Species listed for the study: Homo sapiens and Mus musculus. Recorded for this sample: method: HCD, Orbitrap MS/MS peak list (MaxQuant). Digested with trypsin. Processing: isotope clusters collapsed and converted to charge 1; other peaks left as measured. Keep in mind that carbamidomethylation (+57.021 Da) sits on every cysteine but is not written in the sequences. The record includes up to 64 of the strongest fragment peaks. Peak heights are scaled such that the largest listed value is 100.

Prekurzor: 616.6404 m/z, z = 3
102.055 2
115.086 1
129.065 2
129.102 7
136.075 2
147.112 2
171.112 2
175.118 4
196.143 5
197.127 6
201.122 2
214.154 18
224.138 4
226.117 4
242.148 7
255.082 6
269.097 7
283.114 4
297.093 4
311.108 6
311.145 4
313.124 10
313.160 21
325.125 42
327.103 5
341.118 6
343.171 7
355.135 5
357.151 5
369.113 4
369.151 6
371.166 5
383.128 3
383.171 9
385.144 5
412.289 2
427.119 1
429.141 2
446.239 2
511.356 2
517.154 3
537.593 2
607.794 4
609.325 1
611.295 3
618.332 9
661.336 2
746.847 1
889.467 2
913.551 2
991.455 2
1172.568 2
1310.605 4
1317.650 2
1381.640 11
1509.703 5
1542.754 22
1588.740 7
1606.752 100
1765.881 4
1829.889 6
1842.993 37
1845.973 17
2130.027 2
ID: QIPQATASM(+15.99)KDGKWDR, 90%
Cleavages seen: 6 of 15 | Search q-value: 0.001 | Taxon: Mus musculus | Observed mass: 1846.899 Da | Order not fixed by the main ion series: Q1-I2, T6-D11, G12-D15
Annotated peaks:
- y14, 1606.752
- y14-CH4SO, 1542.754
- a2, 214.154
- y12, 1381.640
- y14-H2O, 1588.740
- b2, 242.148
- y13, 1509.703
- y11, 1310.605
- y1, 175.118
- b2-H2O, 224.138
- y12-CH4SO, 1317.650
- y5, 661.336
- y13-NH3 2+, 746.847